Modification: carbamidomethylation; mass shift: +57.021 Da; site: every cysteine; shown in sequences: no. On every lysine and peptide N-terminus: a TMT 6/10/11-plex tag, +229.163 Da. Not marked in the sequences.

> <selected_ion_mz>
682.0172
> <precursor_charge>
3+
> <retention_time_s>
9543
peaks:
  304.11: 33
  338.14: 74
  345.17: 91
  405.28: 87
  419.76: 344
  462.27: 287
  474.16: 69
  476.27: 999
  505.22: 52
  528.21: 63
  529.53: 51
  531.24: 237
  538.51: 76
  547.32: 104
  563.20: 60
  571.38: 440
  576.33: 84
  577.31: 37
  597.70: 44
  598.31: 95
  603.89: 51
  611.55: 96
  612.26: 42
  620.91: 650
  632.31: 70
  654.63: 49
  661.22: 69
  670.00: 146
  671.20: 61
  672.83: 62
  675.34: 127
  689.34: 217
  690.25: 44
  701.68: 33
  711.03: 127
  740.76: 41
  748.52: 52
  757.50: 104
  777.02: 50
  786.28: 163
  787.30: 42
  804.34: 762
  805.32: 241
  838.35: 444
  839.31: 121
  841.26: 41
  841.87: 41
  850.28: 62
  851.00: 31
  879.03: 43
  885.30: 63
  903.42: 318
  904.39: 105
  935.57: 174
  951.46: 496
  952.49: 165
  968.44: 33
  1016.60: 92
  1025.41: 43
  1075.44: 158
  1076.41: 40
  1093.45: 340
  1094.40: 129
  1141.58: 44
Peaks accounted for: 345.17 is y3+, 419.76 is b5++, 474.16 is y4+, 476.27 is b6++, 528.21 is b3+, 531.24 is y5+, 547.32 is y10++, 571.38 is b7++, 603.89 is y11++, 620.91 is b8++, 632.31 is y6+, 675.34 is b4+, 689.34 is y7+, 690.25 is y7+ isotope, 757.50 is b11++, 804.34 is y8+, 805.32 is y8+ isotope, 838.35 is b5+, 839.31 is b5+ isotope, 879.03 is b14++, 903.42 is y9+, 904.39 is y9+ isotope, 935.57 is b15++, 951.46 is b6+, 952.49 is b6+ isotope, 1075.44 is y10-H2O+, 1093.45 is y10+, 1094.40 is y10+ isotope, 1141.58 is b7+
Assignment: VQAM[+15.9949]YIW[+3.9949]VDGTGEGLR (0.90)
Molecular formula: C87[13C]4H143N22[15N]O28S
Error: -0.0 ppm
Explained intensity: 74%
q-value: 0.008
Source protein: Glutamine synthetase (Glul, P15105)
Protein positions: 26-41
Observed mass: 2043.030 Da

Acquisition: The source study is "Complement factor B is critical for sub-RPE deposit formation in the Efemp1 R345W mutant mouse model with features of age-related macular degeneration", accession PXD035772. The analysed material came from Mus musculus. The study tests whether alternative complement pathway factor B (Cfb) is needed for sub-RPE deposit formation in Efemp1 R345W knock-in mice, a model with features of age-related macular degeneration. Eye proteomes from aged mice of different genotypes were compared by TMT11 multiplexed quantitative proteomics. All runs are fractions of one pooled labelled sample. Enzyme: trypsin. Fragmentation: CID; instrument: Orbitrap Fusion Lumos. Fragments were measured at unit resolution, so match them within 0.5 m/z.